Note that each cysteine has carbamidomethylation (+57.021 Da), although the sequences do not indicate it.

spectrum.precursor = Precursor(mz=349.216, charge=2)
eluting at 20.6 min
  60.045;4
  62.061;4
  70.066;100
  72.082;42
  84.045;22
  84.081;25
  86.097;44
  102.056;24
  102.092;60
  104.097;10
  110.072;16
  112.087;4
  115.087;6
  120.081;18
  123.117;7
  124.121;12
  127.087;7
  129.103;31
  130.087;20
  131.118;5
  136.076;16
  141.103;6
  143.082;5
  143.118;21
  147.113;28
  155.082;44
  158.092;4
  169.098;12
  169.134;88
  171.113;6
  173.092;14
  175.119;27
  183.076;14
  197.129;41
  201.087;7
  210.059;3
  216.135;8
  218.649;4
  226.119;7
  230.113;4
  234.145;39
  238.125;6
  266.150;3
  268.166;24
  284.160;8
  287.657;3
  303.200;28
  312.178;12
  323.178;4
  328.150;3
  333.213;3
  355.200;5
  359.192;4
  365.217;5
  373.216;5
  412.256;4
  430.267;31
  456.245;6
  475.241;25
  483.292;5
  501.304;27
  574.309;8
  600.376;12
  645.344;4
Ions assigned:
mz,ion
147.113,y1
234.145,y2
333.213,y3
430.267,y4
501.304,y5
600.376,y6
197.129,b2
268.166,b3
365.217,b4
129.103,y1-H2O
130.087,y1-NH3
216.135,y2-H2O
412.256,y4-H2O
483.292,y5-H2O
169.134,a2
141.103,AP-CO internal
143.118,VA-CO internal
169.098,AP internal
171.113,VA internal
266.150,PVS-H2O internal
284.160,PVS internal
355.200,APVS internal
60.045,immonium S
70.066,immonium P
72.082,immonium V
84.081,immonium K-NH3
Proposed sequence: PVAPVSK
Est. probability: 99%
Also possible: none close
Elemental formula: C32H56N8O9
Calculated mass: 696.4170 Da
Bonds covered: 6 of 6
Protein: Nucleolar protein 16 (CELE_F49E2.5, A0A4V0IKJ7)
Residues: 812-818
Precursor neutral mass: 696.417 Da
Residues whose order the peaks leave open: none

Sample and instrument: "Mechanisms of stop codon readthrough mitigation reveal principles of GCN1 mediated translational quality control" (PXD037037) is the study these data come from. The study covers Caenorhabditis elegans and Homo sapiens. The peptides come from proteins digested with trypsin. Mass spectrometer: Q Exactive HF. Fragmentation method: HCD.